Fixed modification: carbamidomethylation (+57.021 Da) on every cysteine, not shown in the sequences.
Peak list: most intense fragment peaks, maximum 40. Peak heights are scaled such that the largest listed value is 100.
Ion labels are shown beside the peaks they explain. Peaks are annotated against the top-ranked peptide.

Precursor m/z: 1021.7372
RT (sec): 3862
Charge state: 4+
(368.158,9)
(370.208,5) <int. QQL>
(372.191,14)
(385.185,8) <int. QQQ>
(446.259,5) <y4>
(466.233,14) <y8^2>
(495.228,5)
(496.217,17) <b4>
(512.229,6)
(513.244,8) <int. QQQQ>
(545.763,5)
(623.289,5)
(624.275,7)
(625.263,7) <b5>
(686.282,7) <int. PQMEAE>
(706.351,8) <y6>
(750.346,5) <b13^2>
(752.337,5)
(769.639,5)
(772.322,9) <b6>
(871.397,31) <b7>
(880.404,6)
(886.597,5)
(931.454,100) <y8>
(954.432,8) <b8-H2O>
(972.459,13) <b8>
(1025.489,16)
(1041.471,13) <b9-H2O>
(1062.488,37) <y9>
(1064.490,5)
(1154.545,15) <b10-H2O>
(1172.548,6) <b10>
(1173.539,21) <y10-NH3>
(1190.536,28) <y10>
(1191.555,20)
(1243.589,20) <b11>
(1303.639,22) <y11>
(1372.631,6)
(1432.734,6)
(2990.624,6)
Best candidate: TQHEEFVTSLAQQQQQQQQQQQQLQMPQMEAEVK as its M+1 isotope 30%; alternatively TQHEEFVTSLAQ(+0.98)QQQQQQQQQQQLQMPQMEAEVK 20%

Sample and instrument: Species: Homo sapiens. Sample conditions: strain: U2OS; extract: His10-SUMO-2 conjugate purification (denaturing). Digestion was done with trypsin. Fragmentation mode: HCD.